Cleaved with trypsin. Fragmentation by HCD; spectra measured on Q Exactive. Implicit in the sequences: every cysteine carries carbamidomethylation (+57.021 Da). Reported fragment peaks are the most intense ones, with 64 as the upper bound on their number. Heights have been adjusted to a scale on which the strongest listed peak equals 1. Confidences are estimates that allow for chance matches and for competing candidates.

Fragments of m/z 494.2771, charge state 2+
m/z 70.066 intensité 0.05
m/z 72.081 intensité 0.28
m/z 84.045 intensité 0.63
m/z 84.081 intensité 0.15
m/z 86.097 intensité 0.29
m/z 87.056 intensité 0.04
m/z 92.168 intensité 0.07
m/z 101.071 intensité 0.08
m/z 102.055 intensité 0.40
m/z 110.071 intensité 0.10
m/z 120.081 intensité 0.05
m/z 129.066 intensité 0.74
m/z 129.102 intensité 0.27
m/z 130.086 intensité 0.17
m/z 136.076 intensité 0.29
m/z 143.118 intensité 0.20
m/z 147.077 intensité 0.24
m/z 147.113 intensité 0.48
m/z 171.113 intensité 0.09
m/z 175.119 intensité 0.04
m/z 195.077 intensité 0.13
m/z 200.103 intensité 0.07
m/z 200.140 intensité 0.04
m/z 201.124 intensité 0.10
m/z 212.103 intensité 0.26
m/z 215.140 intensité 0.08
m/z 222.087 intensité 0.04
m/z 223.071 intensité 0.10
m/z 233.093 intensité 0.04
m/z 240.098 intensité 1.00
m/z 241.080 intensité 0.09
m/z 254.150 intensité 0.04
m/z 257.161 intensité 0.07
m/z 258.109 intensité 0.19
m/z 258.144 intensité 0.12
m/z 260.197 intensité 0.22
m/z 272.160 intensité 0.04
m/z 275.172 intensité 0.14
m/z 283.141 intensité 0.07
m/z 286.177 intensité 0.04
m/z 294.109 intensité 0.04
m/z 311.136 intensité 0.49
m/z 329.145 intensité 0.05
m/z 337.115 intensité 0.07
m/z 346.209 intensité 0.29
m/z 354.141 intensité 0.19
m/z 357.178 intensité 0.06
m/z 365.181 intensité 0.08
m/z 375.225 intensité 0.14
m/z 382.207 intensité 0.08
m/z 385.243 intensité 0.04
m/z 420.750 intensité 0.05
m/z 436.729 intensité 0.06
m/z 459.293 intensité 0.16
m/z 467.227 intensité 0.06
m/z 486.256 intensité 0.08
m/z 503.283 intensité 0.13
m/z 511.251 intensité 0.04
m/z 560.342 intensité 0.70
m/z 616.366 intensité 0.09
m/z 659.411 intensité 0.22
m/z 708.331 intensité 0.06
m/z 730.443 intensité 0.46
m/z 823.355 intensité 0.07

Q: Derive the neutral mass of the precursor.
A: Result 986.540 Da; calc: (m/z − 1.00728) × 2.

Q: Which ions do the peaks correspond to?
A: 147.113 -> y1 +K, 275.172 -> y2 +Q, 346.209 -> y3 +A, 459.293 -> y4 +L, 560.342 -> y5 +T, 659.411 -> y6 +V, 730.443 -> y7 +A, 258.109 -> b2 +EQ, 329.145 -> b3 +A, 129.102 -> y1-18, 130.086 -> y1-17, 257.161 -> y2-18, 258.144 -> y2-17, 272.160 -> y5-17^2+, 420.750 -> y8-18^2+, 240.098 -> b2-18, 241.080 -> b2-17, 311.136 -> b3-18, 511.251 -> b5-18, 102.055 -> a1, 143.118 -> AV-28 internal, 171.113 -> AV internal, 200.103 -> QA internal, 201.124 -> VT internal, 215.140 -> TL internal, 286.177 -> TLA internal, 385.243 -> AVTL internal, 72.081 -> imm. V, 84.045 -> imm. E-18, 84.081 -> imm. K-17, 86.097 -> imm. L/I, 101.071 -> imm. Q

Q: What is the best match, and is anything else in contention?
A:
1. EQAVTLAQK [confident]

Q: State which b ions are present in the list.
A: b2 and b3.

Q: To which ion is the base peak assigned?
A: m/z 240.098 is due to b2-18, that is, the first 2 residues (EQ), charge 1+ after loss of water.

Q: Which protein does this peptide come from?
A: Succinate--CoA ligase [ADP-forming] subunit beta, mitochondrial (Sucla2, Q9Z2I9), residues 217 to 225.